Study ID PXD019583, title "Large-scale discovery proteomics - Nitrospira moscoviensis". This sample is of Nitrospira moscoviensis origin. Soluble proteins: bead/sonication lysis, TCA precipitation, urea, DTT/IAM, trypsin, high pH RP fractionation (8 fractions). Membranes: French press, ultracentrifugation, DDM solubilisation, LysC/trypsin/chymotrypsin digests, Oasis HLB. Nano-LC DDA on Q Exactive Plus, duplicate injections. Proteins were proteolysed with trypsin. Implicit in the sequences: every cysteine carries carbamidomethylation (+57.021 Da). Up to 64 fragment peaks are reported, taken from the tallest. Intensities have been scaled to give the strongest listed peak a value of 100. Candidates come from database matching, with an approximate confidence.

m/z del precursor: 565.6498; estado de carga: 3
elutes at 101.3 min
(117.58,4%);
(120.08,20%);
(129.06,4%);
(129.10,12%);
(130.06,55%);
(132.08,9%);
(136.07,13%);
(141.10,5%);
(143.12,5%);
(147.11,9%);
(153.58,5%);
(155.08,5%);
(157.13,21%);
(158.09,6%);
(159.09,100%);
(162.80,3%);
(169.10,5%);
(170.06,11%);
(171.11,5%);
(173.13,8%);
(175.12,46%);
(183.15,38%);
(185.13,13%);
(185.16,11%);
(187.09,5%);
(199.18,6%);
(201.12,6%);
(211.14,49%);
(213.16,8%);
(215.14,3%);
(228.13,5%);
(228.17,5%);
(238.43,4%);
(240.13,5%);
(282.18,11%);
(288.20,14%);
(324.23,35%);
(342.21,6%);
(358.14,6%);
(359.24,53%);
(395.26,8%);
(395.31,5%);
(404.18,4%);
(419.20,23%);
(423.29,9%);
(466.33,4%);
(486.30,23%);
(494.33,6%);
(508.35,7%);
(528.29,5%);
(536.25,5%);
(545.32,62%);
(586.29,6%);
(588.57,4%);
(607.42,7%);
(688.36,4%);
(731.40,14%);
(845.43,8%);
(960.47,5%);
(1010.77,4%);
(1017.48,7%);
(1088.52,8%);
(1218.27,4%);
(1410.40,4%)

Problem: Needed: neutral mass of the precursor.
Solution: Take the m/z, subtract 1.00728, multiply what remains by 3, and you get 1693.928 Da.

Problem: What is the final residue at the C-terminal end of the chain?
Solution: Arginine [R].

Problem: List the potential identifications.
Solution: LAPLLVAGDNWWALR
Reliability: 99%

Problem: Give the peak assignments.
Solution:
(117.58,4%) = none;
(120.08,20%) = none;
(129.06,4%) = int AG;
(129.10,12%) = none;
(130.06,55%) = none;
(132.08,9%) = none;
(136.07,13%) = none;
(141.10,5%) = int AP-CO;
(143.12,5%) = int VA-CO;
(147.11,9%) = none;
(153.58,5%) = none;
(155.08,5%) = none;
(157.13,21%) = a2;
(158.09,6%) = y1-NH3;
(159.09,100%) = immonium W;
(162.80,3%) = none;
(169.10,5%) = int AP;
(170.06,11%) = none;
(171.11,5%) = int VA;
(173.13,8%) = none;
(175.12,46%) = y1;
(183.15,38%) = int PL-CO;
(185.13,13%) = b2;
(185.16,11%) = int LV-CO;
(187.09,5%) = none;
(199.18,6%) = none;
(201.12,6%) = none;
(211.14,49%) = int PL;
(213.16,8%) = int LV;
(215.14,3%) = none;
(228.13,5%) = int VAG;
(228.17,5%) = none;
(238.43,4%) = none;
(240.13,5%) = none;
(282.18,11%) = b3;
(288.20,14%) = y2;
(324.23,35%) = int PLL;
(342.21,6%) = y3-NH3;
(358.14,6%) = int AGDN;
(359.24,53%) = y3;
(395.26,8%) = b4;
(395.31,5%) = none;
(404.18,4%) = none;
(419.20,23%) = none;
(423.29,9%) = int PLLV;
(466.33,4%) = none;
(486.30,23%) = none;
(494.33,6%) = int PLLVA;
(508.35,7%) = b5;
(528.29,5%) = y4-NH3;
(536.25,5%) = y9-NH3 2+;
(545.32,62%) = y4;
(586.29,6%) = none;
(588.57,4%) = none;
(607.42,7%) = b6;
(688.36,4%) = none;
(731.40,14%) = y5;
(845.43,8%) = y6;
(960.47,5%) = y7;
(1010.77,4%) = none;
(1017.48,7%) = y8;
(1088.52,8%) = y9;
(1218.27,4%) = none;
(1410.40,4%) = none

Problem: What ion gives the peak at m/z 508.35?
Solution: mz=508.35; ion=b5; description=the first 5 residues (LAPLL), charge 1+

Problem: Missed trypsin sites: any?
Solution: Missed sites: 0.

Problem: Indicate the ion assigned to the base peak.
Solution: At m/z 159.09: immonium W, corresponding to the immonium ion of tryptophan.